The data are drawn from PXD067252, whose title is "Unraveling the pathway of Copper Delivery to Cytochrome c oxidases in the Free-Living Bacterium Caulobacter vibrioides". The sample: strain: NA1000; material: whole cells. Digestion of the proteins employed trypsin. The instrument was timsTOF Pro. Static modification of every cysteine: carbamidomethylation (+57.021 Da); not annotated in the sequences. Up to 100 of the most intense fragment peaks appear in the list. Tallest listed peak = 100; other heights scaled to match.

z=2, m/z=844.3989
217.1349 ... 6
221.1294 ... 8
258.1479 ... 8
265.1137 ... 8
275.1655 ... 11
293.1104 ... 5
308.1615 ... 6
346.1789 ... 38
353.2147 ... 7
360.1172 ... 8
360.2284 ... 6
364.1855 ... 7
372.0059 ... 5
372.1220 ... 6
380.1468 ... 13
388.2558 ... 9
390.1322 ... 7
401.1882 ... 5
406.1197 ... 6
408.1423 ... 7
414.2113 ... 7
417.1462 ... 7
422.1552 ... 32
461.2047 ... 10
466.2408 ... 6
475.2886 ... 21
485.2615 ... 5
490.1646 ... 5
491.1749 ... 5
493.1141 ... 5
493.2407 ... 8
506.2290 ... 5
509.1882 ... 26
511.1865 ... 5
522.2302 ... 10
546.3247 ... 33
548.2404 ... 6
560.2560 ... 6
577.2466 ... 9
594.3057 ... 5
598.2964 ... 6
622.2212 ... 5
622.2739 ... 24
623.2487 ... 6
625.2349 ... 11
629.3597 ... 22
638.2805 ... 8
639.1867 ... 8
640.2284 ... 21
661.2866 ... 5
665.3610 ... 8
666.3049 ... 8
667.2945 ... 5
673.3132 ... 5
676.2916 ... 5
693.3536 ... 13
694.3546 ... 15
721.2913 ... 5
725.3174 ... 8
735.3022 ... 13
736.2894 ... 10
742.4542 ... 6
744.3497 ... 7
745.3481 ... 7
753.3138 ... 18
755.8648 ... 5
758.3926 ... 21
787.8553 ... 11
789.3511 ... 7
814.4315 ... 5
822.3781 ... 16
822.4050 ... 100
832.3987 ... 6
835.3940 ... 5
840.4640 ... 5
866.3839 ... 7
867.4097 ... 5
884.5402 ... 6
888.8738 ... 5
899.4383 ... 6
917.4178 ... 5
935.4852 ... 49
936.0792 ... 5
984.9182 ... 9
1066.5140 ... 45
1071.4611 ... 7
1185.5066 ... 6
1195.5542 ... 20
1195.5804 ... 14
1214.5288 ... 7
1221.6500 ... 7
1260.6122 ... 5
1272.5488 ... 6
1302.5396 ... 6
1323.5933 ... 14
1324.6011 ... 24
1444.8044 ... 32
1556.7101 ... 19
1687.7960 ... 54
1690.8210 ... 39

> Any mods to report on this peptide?
Yes. Modification entry: oxidation on M9.

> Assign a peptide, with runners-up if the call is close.
ISYEEMLEM(+15.99)ASLGAK, confident

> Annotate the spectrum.
258.1479: y3-NH3, 346.1789: b3-H2O, 364.1855: b3, 372.1220: internal EEM-H2O, 380.1468: internal SYE, 388.2558: y4, 390.1322: internal EEM, 422.1552: internal YEE, 461.2047: internal LEM(+15.99)A, 475.2886: y5, 509.1882: internal SYEE, 546.3247: y6, 598.2964: y11++, 622.2739: b5, 629.3597: y7-CH4SO, 693.3536: y7, 725.3174: a6, 735.3022: b6-H2O, 744.3497: y13++, 753.3138: b6, 787.8553: y14++, 822.4050: y8, 835.3940: p-H2O++, 866.3839: b7, 935.4852: y9, 1066.5140: y10, 1195.5804: y11, 1260.6122: y12-CH4SO, 1324.6011: y12, 1556.7101: y14-H2O, 1687.7960: p

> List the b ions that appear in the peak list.
b3, b5, b6 and b7.

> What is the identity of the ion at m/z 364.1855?
Peak at m/z 364.1855, assigned b3: the first 3 residues (ISY), charge 1+.